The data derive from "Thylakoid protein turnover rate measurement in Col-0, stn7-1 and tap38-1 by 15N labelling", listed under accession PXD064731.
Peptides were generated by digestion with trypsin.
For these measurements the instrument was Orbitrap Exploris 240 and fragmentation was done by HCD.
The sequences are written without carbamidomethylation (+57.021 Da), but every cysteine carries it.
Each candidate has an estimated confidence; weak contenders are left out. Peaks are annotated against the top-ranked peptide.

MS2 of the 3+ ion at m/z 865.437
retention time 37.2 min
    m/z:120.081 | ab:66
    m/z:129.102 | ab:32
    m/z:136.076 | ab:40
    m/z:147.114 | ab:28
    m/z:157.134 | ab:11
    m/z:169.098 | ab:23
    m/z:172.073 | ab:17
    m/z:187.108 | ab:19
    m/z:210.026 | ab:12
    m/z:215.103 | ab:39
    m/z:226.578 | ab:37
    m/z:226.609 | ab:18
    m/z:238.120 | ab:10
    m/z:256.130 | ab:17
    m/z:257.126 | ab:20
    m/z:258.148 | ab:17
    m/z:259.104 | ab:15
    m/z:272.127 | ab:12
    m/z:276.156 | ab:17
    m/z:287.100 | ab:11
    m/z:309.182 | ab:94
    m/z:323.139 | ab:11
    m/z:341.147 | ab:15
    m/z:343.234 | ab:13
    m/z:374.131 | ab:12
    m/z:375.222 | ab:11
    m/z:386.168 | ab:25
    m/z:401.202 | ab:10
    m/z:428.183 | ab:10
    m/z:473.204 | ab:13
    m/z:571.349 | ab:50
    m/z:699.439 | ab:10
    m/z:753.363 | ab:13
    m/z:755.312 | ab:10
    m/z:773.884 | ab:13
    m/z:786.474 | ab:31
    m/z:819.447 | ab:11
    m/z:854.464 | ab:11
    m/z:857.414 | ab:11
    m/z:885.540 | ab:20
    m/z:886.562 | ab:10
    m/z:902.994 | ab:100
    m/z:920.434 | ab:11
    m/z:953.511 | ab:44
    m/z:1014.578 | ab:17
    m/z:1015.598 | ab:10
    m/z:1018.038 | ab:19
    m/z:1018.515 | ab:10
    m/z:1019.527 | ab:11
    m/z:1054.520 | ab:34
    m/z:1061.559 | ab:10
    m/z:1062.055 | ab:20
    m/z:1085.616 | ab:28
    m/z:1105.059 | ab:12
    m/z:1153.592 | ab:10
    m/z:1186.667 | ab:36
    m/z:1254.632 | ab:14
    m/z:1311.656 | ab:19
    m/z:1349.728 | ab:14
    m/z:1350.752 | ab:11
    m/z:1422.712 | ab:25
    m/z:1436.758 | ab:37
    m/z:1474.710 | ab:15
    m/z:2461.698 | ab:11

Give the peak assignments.
147.114 [y1]; 276.156 [y2]; 375.222 [y3]; 571.349 [y5]; 699.439 [y6]; 786.474 [y7]; 885.540 [y8]; 1014.578 [y9]; 1085.616 [y10]; 1186.667 [y11]; 1349.728 [y12]; 1436.758 [y13]; 854.464 [y16++]; 902.994 [y17++]; 953.511 [y18++]; 1018.038 [y19++]; 1061.559 [y20++]; 1105.059 [y21++]; 215.103 [b2]; 272.127 [b3]; 386.168 [b4]; 473.204 [b5]; 129.102 [y1-H2O]; 258.148 [y2-H2O]; 1153.592 [y22-NH3++]; 187.108 [a2]; 169.098 [internal PA]; 172.073 [internal GN]; 238.120 [internal PAS-H2O]; 256.130 [internal PAS]; 259.104 [internal GNS]; 287.100 [internal DGN]; 374.131 [internal DGNS]; 401.202 [internal TAEV]; 136.076 [immonium Y]; 1062.055 [y20++ isotope]

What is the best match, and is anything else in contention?
VDGNSSETPASLSYTAEVSKPVVEK
Confidence: near certain

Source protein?
Protein FATTY ACID EXPORT 1, chloroplastic (FAX1, Q93V66), residues 40 to 64.